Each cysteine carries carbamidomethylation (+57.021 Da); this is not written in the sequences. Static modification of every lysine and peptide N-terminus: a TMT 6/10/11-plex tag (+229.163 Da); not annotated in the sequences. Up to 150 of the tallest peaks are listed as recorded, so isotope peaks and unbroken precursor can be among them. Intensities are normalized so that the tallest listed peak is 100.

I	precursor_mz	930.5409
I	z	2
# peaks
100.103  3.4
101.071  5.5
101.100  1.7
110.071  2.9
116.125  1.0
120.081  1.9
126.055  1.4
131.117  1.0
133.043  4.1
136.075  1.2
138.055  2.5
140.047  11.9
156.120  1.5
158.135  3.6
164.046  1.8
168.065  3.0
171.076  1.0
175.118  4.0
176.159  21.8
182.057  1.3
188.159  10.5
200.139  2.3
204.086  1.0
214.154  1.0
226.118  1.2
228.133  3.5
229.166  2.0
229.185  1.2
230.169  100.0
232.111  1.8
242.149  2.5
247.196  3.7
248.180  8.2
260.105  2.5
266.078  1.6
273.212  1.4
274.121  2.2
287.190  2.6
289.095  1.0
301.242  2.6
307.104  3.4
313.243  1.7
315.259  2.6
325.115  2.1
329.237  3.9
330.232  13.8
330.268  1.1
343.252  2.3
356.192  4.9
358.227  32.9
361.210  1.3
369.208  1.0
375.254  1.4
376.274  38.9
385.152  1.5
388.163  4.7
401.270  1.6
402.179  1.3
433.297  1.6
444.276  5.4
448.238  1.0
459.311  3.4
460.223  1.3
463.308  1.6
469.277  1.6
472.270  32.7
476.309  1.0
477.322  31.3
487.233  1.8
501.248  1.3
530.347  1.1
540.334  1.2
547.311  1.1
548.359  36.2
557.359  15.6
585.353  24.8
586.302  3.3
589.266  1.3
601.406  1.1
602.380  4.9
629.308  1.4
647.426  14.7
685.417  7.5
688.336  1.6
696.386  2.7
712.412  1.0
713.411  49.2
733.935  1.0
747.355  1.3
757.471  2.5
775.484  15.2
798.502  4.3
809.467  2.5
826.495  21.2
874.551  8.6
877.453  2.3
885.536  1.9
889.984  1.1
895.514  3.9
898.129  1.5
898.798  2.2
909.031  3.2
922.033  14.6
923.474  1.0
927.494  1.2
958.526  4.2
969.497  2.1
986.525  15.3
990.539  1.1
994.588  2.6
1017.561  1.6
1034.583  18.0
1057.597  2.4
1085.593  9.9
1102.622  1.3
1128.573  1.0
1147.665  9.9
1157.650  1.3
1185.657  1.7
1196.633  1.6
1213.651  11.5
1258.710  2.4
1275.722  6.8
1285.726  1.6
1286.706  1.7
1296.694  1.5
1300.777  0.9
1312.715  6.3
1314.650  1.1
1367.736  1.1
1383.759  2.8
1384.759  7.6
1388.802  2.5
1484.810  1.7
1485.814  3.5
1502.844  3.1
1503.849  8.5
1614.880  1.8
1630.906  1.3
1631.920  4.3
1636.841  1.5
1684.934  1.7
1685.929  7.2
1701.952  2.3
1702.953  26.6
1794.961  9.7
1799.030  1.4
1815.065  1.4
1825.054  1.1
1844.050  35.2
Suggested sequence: QNLQICVQVATK
Estimated confidence: 0.99
Molecular formula: C75[13C]8H144N20[15N]2O23S | Monoisotopic mass: 1859.0704 Da | Mass error: -1.7 ppm | Explained intensity: 67% | Cleavages seen: 11 of 11 | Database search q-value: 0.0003 | Protein match: Clathrin heavy chain (NEMVEDRAFT_v1g163153, A7RVC0) | Protein's organism: Nematostella vectensis | Observed mass: 1859.067 Da | Residues the ladder does not order: none
Fragment annotation:
- 101.07: imm Q
- 133.04: imm C(cam)
- 200.14: int. NL-CO
- 214.15: int. LQ-CO
- 228.13: int. NL
- 230.17: tag ion
- 232.11: int. CV-CO
- 242.15: int. LQ
- 260.11: int. CV
- 274.12: int. IC
- 330.23: a1+
- 356.19: int. NLQ
- 358.23: b1+
- 376.27: y1+
- 388.16: int. CVQ
- 402.18: int. QIC
- 444.28: a2+
- 459.31: y2-H2O+
- 469.28: int. NLQI
- 472.27: b2+
- 477.32: y2+
- 487.23: int. CVQV
- 501.25: int. QICV
- 530.35: y3-H2O+
- 548.36: y3+
- 557.36: a3+
- 585.35: b3+
- 647.43: y4+
- 685.42: a4+
- 696.39: b4-NH3+
- 713.41: b4+
- 757.47: y5-H2O+
- 775.48: y5+
- 798.50: a5+
- 809.47: b5-NH3+
- 826.50: b5+
- 874.55: y6+
- 922.03: precursor-NH3++
- 958.53: a6+
- 969.50: b6-NH3+
- 986.53: b6+
- 1017.56: y7-NH3+
- 1034.58: y7+
- 1057.60: a7+
- 1085.59: b7+
- 1147.67: y8+
- 1185.66: a8+
- 1196.63: b8-NH3+
- 1213.65: b8+
- 1275.72: y9+
- 1312.72: b9+
- 1383.76: b10+
- 1388.80: y10+
- 1484.81: b11+
- 1485.81: y11-NH3+
- 1502.84: y11+

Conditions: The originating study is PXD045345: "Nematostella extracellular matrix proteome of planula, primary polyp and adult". The sample originates from Nematostella vectensis. Sample conditions: material: decellularized mesoglea (extracellular matrix). Digestion enzyme: trypsin. The mass spectrometer was Q Exactive.